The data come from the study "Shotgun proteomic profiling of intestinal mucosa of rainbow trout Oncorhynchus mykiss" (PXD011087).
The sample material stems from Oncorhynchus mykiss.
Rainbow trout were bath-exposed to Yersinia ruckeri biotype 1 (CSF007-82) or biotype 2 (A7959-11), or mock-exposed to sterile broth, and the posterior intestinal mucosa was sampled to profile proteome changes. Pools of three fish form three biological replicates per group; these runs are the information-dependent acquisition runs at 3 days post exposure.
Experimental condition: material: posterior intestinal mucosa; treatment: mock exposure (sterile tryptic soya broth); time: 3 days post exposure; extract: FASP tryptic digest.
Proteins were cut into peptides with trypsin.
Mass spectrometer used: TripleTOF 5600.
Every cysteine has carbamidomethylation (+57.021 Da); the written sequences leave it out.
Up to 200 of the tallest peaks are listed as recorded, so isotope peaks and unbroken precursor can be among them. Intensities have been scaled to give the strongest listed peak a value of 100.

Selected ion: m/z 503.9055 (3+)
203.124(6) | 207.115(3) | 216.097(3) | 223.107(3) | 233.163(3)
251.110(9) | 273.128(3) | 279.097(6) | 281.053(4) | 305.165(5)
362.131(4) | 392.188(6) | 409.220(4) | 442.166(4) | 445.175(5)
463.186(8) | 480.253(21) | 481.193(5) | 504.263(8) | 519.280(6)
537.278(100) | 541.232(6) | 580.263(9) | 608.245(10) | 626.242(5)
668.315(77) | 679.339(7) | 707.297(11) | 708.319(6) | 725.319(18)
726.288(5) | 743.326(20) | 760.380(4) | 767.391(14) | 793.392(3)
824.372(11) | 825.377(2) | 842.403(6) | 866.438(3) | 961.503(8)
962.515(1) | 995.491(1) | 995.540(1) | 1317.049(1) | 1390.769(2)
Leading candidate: YDYTTVVMGASFR
Chance of being right: 0.99
Chemical formula: C68H100N16O21S
Calculated mass: 1508.6970 Da
Intensity explained: 69%
Bond coverage: 8 of 12
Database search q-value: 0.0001
Observed mass: 1508.695 Da
Assigned peaks: internal-GAS (216.10), b2 (279.10), y2-NH3 (305.17), y3-NH3 (392.19), y3 (409.22), b3 (442.17), y4 (480.25), internal-DYTT (481.19), y5 (537.28), b5-H2O (626.24), y6 (668.32), b6-H2O (725.32), b6 (743.33), y7 (767.39), b7-H2O (824.37), b7-H2O+i (825.38), b7 (842.40), y8 (866.44)